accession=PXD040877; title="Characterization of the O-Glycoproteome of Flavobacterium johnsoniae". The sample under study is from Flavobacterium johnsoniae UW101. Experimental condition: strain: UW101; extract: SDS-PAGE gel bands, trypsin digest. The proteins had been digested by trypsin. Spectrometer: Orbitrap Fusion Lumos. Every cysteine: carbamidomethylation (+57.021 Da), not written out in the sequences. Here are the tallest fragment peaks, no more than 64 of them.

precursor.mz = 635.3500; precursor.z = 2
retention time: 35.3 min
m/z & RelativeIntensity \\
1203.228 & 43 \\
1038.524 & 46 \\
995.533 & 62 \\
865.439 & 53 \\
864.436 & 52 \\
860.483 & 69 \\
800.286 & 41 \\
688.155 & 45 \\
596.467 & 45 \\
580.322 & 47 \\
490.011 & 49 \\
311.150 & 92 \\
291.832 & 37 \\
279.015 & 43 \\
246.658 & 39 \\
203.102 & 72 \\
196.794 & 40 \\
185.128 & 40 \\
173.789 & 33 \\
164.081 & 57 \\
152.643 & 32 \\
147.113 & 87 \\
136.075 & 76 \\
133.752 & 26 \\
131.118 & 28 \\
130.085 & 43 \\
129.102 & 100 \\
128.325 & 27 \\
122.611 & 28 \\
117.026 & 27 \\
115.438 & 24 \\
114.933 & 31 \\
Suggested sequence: [Delta:H(2)C(2)]-HFVAVSTNIQK
Confidence: 0.80
Not ruled out: another sequence or form, 0.20
Neutral mass: 1268.685 Da
Peak annotations: 129.102 [y1-H2O]; 311.150 [b2]; 147.113 [y1]; 860.483 [y8]; 995.533 [b9]; 164.081 [b1]; 865.439 [b8-H2O isotope]; 864.436 [b8-H2O]; 580.322 [b5]; 130.085 [y1-NH3]